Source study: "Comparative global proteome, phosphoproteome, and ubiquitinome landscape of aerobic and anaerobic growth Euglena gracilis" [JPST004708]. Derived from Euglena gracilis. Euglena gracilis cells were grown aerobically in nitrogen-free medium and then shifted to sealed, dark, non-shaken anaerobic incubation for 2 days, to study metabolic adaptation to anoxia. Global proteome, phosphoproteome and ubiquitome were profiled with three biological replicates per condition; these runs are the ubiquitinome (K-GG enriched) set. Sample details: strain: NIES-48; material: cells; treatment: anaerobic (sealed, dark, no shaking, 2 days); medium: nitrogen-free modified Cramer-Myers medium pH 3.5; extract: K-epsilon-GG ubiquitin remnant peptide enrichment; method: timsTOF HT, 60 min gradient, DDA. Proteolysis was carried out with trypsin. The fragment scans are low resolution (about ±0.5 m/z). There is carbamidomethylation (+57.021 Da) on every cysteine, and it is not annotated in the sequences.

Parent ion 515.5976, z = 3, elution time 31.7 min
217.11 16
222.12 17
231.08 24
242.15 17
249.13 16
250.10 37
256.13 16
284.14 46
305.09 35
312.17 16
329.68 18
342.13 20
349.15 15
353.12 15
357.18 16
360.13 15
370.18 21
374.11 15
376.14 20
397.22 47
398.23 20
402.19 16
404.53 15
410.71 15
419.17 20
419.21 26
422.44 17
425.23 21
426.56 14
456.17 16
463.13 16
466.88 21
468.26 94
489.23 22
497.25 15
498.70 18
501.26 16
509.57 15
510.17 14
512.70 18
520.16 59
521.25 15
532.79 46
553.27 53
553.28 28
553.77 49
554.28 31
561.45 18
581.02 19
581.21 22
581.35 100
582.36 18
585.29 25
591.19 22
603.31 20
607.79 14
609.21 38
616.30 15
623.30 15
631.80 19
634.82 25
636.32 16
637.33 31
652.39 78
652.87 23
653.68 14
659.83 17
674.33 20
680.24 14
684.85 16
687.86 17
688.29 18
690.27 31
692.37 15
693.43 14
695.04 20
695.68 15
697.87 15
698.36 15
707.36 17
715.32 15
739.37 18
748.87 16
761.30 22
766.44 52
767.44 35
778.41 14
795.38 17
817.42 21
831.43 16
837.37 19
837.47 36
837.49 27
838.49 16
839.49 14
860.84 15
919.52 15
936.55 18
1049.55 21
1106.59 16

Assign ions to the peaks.
- 249.13: a2
- 284.14: y2
- 397.22: y3
- 419.21: y8^2+
- 463.13: b4-H2O
- 468.26: y4
- 520.16: b5-H2O
- 521.25: b5-H2O isotope
- 532.79: y11^2+
- 581.35: y5
- 582.36: y5 isotope
- 591.19: b6-H2O
- 609.21: b6
- 634.82: y13^2+
- 652.39: y6
- 766.44: y7
- 837.47: y8
- 936.55: y9

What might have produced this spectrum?
EFGM(ox)GAVANALALHK
Posterior probability: 99%

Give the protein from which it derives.
transketolase (A6YAZ5), residues 571 to 585 (other genes whose proteins hold it: 1).

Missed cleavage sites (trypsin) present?
Missed sites: 0.